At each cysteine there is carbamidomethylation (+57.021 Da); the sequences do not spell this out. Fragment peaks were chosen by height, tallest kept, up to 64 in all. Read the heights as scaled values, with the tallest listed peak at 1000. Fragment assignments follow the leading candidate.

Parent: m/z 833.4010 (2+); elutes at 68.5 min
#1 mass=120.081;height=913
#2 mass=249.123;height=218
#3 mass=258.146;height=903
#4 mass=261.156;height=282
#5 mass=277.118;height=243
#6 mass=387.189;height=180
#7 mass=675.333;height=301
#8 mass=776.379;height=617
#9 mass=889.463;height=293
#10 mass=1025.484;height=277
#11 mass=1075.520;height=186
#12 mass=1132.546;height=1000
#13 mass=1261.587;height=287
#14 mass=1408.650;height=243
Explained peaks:
* 261.156 = y2 +NK
* 675.333 = y6
* 776.379 = y7 +T
* 889.463 = y8 +L
* 1075.520 = y10 +N[Deamidated]A
* 1132.546 = y11 +G
* 1261.587 = y12 +E
* 1408.650 = y13 +F
* 258.146 = b3 +SGI
* 249.123 = int FE-CO
* 277.118 = int FE
* 120.081 = immonium F
Putative peptide: SGIFEGN[Deamidated]ALTADEVNK, probability 0.95
PTMs: deamidation on N7
Calculated monoisotopic mass: 1664.7893 Da
Bond coverage: 8 of 15
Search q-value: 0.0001
Observed mass: 1664.787 Da

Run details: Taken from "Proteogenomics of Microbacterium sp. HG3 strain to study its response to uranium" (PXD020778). Sample organism: Microbacterium sp. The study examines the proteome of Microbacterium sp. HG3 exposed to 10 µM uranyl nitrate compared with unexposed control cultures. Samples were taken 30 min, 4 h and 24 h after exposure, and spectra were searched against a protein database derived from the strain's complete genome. Recorded for this sample: strain: HG3. The sample was digested using trypsin. Measurements were performed with Q Exactive HF as the instrument.